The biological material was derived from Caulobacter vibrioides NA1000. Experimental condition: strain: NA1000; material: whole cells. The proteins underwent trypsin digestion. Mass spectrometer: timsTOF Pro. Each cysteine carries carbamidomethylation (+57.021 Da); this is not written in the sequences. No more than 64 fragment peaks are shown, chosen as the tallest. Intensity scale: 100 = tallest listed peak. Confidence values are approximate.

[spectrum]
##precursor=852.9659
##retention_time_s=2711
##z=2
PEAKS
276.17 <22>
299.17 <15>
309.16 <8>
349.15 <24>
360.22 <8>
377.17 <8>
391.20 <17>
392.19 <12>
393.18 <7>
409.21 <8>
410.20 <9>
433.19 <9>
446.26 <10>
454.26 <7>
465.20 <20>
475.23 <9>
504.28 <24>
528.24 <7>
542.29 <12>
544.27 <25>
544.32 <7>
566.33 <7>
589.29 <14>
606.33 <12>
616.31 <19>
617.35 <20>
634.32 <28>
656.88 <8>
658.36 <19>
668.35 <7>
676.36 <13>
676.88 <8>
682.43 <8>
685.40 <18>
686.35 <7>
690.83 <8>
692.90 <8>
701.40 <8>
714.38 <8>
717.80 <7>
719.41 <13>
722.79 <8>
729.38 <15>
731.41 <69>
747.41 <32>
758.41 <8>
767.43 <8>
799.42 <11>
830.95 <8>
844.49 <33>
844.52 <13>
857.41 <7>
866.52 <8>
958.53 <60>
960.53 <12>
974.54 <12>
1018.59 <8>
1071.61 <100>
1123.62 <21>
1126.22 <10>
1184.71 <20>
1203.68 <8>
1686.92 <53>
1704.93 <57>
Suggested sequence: ATYGQLLNLNLLDTR
ID confidence: 0.99
PTMs: none | Calculated monoisotopic mass: 1703.9206 Da | Mass error: -2.0 ppm | Bond coverage: 11 of 14 | Source protein: Alkaline phosphatase (CCNA_01636, A0A0H3C7W8) | Position in protein: 307-321 | Residues whose order the peaks leave open: A1-Y3, T14-R15
Assignments: y2 +TR 276.17 | y3 +D 391.20 | y4 +L 504.28 | y5 +L 617.35 | y6 +N 731.41 | y7 +L 844.49 | y8 +N 958.53 | y9 +L 1071.61 | y10 +L 1184.71 | y11++ +Q 656.88 | y12++ +G 685.40 | b4 393.18 | b6 +QL 634.32 | b7 +L 747.41 | b9 +NL 974.54 | y6-NH3 714.38 | y12-NH3++ 676.88 | y13-NH3++ 758.41 | b6-H2O 616.31 | b7-H2O 729.38 | a6 606.33 | a7 719.41 | precursor 1704.93 | internal GQL 299.17 | internal YGQ 349.15